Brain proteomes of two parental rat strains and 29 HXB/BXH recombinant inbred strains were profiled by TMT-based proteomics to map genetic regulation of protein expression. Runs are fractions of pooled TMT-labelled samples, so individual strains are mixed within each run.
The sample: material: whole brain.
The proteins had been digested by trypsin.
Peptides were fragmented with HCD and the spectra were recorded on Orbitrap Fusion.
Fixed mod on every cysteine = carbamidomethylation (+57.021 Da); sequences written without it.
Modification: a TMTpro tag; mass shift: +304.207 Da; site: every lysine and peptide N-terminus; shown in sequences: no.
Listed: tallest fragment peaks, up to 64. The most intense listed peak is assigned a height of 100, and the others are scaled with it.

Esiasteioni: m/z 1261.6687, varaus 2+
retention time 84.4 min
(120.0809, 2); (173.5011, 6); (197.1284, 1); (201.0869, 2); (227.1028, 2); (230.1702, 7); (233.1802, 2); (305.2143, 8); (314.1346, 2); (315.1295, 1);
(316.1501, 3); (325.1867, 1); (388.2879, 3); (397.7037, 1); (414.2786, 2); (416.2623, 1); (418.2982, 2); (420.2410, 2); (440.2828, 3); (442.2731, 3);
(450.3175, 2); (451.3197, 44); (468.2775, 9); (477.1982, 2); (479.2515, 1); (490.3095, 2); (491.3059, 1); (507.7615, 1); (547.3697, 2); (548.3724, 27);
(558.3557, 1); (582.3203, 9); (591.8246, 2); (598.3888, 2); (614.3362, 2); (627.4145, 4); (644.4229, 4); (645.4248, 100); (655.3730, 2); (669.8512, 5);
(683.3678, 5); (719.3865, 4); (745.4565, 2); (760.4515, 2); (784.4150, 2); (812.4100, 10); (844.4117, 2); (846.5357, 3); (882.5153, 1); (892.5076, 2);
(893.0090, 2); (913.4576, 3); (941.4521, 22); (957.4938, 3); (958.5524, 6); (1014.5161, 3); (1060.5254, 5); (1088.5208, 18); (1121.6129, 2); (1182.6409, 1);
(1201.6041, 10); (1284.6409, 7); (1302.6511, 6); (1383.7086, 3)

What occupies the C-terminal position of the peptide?
Lysine, symbol K.

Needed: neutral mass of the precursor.
Neutral mass = 2 × (m/z − 1.00728) = 2521.323 Da.

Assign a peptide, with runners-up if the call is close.
YNTEEFITVYPTDPPK
Conf.: confident, 99%
Other candidates: n/a

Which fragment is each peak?
451.3197 [y1 +K], 548.3724 [y2 +P], 645.4248 [y3 +P], 760.4515 [y4 +D], 958.5524 [y6 +PT], 1121.6129 [y7 +Y], 468.2775 [b1 +Y], 582.3203 [b2 +N], 683.3678 [b3 +T], 812.4100 [b4 +E], 941.4521 [b5 +E], 1088.5208 [b6 +F], 1201.6041 [b7 +I], 1302.6511 [b8 +T], 627.4145 [y3-H2O], 1284.6409 [b8-H2O], 1383.7086 [b9-H2O], 440.2828 [a1], 655.3730 [a3], 784.4150 [a4], 913.4576 [a5], 1060.5254 [a6], 314.1346 [int. PTD], 477.1982 [int. YPTD], 120.0809 [F immonium], 305.2143 [cleaved tag]

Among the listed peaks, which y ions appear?
y1, y2, y3, y4, y6 and y7.

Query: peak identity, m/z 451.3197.
The ion y1 gives the peak at m/z 451.3197; it corresponds to the last residue (K), charge 1+.

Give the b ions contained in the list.
b1, b2, b3, b4, b5, b6, b7 and b8.

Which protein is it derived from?
ubiquitinyl hydrolase 1 (Otulin, B0BMY6), residues 311 to 326.